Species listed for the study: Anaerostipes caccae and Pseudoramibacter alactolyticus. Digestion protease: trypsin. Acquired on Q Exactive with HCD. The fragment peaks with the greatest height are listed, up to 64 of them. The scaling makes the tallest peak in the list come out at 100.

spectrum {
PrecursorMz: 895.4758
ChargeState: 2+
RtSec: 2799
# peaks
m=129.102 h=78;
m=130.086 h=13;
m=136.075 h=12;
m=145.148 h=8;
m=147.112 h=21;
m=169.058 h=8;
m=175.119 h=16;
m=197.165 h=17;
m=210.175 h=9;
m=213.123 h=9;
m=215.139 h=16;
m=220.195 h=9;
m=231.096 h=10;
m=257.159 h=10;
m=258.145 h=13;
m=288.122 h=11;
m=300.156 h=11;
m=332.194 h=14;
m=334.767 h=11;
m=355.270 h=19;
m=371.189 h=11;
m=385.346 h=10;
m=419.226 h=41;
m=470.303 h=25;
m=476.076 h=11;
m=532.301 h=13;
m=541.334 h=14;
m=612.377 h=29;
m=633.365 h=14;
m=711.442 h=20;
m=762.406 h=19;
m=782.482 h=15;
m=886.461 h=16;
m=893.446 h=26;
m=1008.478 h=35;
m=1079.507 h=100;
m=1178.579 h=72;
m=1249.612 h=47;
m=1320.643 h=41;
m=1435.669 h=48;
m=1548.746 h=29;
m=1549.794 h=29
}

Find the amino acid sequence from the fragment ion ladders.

Converting the precursor at m/z 895.4758 (2+) to neutral mass gives 1788.937 Da.

y ladder (C-terminus first), start = water + proton (19.018):
y1 147.112: +128.094 = K
y3 332.194: +185.082 = possibly A + N, or G + Q
y4 419.226: +87.032 = S
y5 532.301: +113.075 = L/I
y6 633.365: +101.064 = T
y7 762.406: +129.041 = E
y8 893.446: +131.040 = M
y9 1008.478: +115.032 = D
y10 1079.507: +71.029 = A
y11 1178.579: +99.072 = V
y12 1249.612: +71.033 = A
y13 1320.643: +71.031 = A
y14 1435.669: +115.026 = D
y15 1548.746: +113.077 = L/I
MH+ - last y ion: 241.20 = possibly K + L/I

In the b series, reading runs from the N-terminus and begins at a proton (1.007):
b ion 355.270: +354.263 = a gap of unknown composition
b ion 470.303: +115.033 = D
b ion 541.334: +71.031 = A
b ion 612.377: +71.043 = A
b ion 711.442: +99.065 = V
b ion 782.482: +71.040 = A

So far the sequence reads [241.20]LDAAVADMETLS[185.082]K, with masses in place of the unread parts. L = Leu or Ile.

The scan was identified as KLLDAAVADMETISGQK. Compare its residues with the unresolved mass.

The gap of 241.20 is KL, calculated 241.179.
The gap of 185.082 is GQ, calculated 185.080.
Peptide mass: 1788.929 Da (calculated).

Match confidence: confident, 99%
Ions assigned:
147.11,y1
332.19,y3
419.23,y4
532.30,y5
633.37,y6
762.41,y7
893.45,y8
1008.48,y9
1079.51,y10
1178.58,y11
1249.61,y12
1320.64,y13
1435.67,y14
1548.75,y15
355.27,b3
470.30,b4
541.33,b5
612.38,b6
711.44,b7
782.48,b8
129.10,y1-H2O
130.09,y1-NH3
258.15,y2-NH3
886.46,precursor-H2O²⁺
215.14,internal TI
300.16,internal LDA